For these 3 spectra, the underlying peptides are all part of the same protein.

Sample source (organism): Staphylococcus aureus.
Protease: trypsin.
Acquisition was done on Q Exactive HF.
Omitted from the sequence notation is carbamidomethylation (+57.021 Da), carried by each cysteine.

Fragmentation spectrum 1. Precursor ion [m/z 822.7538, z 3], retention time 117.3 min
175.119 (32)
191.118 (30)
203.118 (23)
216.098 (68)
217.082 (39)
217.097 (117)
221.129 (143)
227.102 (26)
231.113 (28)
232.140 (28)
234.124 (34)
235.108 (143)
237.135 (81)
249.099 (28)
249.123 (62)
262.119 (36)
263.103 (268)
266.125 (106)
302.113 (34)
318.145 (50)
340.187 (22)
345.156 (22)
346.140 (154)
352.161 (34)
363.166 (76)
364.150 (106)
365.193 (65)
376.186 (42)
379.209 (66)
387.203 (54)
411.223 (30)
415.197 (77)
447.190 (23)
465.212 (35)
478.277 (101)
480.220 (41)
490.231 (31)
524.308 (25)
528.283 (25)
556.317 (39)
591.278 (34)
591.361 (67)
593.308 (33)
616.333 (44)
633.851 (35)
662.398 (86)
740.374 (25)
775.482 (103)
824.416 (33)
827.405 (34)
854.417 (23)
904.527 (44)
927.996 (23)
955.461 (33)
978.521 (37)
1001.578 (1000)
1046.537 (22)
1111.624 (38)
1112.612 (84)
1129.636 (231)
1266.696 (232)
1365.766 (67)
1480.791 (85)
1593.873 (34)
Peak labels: 175.119 = y1, 216.098 = internal TN, 217.082 = internal DT, 221.129 = internal TF-CO, 227.102 = internal PE, 231.113 = internal TF-H2O, 232.140 = y2, 234.124 = internal NF-CO, 235.108 = a2, 237.135 = internal VH, 249.123 = internal TF, 262.119 = internal NF, 263.103 = b2, 266.125 = internal HQ, 340.187 = internal PEL, 345.156 = internal FTN-H2O, 346.140 = b3-H2O, 352.161 = internal DVH, 363.166 = internal FTN, 364.150 = b3, 365.193 = internal VHQ, 376.186 = internal FLD, 379.209 = y3, 411.223 = internal PELA, 478.277 = y4, 480.220 = internal DVHQ, 490.231 = internal NFLD, 524.308 = internal PELAI, 556.317 = y10-H2O++, 591.361 = y5, 633.851 = y11++, 662.398 = y6, 775.482 = y7, 904.527 = y8, 927.996 = y16++, 978.521 = y17++, 1001.578 = y9, 1111.624 = y10-H2O, 1112.612 = y10-NH3, 1129.636 = y10, 1266.696 = y11, 1365.766 = y12, 1480.791 = y13, 1593.873 = y14
Shortlist:
#1 FDTFTNFLDVHQPELAIVFGR (secure, 99%)

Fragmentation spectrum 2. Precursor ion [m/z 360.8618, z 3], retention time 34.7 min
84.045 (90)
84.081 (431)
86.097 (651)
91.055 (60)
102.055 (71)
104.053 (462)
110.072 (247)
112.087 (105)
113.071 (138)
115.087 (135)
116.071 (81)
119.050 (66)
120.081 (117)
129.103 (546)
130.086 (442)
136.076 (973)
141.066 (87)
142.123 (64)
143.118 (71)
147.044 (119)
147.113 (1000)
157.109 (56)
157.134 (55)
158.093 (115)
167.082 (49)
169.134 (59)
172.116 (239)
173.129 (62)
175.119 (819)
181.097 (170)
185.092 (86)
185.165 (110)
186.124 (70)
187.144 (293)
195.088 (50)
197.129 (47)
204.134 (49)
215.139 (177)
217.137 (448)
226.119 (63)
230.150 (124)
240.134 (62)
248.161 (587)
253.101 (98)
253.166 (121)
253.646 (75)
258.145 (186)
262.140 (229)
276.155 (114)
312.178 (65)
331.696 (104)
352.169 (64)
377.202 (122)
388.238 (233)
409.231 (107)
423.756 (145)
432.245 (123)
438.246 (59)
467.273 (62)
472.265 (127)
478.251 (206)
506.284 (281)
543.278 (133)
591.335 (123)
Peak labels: 86.097 = imm(L/I), 104.053 = imm(M), 110.072 = imm(H), 112.087 = imm(R-NH3), 157.109 = y1-H2O, 158.093 = y1-NH3, 175.119 = y1, 253.646 = y4++, 312.178 = y2, 331.696 = y5++, 388.238 = y6++, 409.231 = y3, 423.756 = y7++, 467.273 = y8++, 506.284 = y4
Shortlist:
#1 M[Oxidation]SALRPPHR (secure, 99%)

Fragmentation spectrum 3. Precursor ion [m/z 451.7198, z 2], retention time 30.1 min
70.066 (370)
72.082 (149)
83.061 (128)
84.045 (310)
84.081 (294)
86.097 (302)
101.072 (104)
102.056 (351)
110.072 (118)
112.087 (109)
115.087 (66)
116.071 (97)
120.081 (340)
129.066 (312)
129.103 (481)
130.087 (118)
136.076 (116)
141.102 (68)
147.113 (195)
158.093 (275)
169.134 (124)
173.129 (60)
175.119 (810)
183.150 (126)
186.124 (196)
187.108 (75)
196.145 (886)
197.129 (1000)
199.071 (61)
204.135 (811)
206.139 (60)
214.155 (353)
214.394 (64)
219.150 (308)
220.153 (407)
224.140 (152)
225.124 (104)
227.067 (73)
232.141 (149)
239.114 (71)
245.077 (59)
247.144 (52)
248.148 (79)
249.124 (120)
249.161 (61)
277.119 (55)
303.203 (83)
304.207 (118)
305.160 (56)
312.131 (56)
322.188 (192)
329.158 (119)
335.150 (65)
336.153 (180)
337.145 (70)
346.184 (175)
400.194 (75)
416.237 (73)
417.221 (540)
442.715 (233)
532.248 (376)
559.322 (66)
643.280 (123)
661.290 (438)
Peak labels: 84.045 = imm(E-H2O), 86.097 = imm(L/I), 101.072 = a1, 102.056 = imm(E), 112.087 = imm(R-NH3), 158.093 = y1-NH3, 175.119 = y1, 214.155 = a2, 224.140 = b2-H2O, 225.124 = b2-NH3, 232.141 = y2, 329.158 = y3-NH3, 346.184 = y3, 400.194 = y4-NH3, 417.221 = y4, 442.715 = parent-H2O++, 532.248 = y5, 643.280 = y6-H2O, 661.290 = y6
Shortlist:
#1 QIEDANGR (secure, 99%)

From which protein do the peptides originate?
DEAD-box ATP-dependent RNA helicase CshA (cshA, Q99SH6).

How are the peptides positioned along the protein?
FDTFTNFLDVHQPELAIVFGR (228-248), QIEDANGR (354-361), MSALRPPHR (363-371).

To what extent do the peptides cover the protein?
The protein has 506 residues and they cover 38 of them (8%).